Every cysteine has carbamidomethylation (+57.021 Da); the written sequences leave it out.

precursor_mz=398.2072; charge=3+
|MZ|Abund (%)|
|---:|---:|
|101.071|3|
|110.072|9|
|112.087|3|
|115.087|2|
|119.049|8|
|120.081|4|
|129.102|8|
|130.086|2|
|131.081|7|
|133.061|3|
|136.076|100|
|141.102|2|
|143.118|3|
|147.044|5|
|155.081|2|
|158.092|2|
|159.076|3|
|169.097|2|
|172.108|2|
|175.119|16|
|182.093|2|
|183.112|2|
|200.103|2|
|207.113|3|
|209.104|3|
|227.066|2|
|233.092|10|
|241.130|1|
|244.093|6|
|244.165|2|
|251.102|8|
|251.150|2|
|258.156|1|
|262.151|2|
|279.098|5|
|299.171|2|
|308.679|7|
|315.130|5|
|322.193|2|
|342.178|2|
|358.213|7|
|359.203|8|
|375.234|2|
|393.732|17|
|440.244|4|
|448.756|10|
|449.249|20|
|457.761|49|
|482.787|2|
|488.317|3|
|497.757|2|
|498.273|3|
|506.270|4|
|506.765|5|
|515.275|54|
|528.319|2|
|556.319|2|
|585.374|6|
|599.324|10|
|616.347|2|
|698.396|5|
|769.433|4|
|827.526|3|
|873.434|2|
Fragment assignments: 101.07: immonium Q, 112.09: immonium R-NH3, 136.08: immonium Y, 158.09: y1-NH3, 172.11: int(QA-CO), 175.12: y1, 200.10: int(QA), 244.09: int(DQ), 251.10: a2, 258.16: y4²⁺, 262.15: y2, 279.10: b2, 299.17: int(QAV), 308.68: y5²⁺, 315.13: int(DQA), 342.18: y3-NH3, 358.21: y6²⁺, 359.20: y3, 393.73: y7²⁺, 448.76: y8-H2O²⁺, 449.25: y8-NH3²⁺, 457.76: y8²⁺, 498.27: y4-NH3, 506.27: y9-H2O²⁺, 506.77: y9-NH3²⁺, 515.28: y9²⁺, 599.32: y5-NH3, 616.35: y5, 698.40: y6-NH3, 769.43: y7-NH3
What it could be:
  YDQAVTRPSR, 99%
Mods: none
Calculated mass: 1191.5996 Da
Error: +0.1 ppm
Matched intensity: 76%
Protein match: IQ domain-containing protein N (IQCN, Q9H0B3)
Organism: Homo sapiens

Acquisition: The sample was taken from Homo sapiens. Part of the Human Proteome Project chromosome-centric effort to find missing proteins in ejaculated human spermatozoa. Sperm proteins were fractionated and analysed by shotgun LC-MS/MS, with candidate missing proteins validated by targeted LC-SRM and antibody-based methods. The protease used was trypsin. Fragmentation by HCD.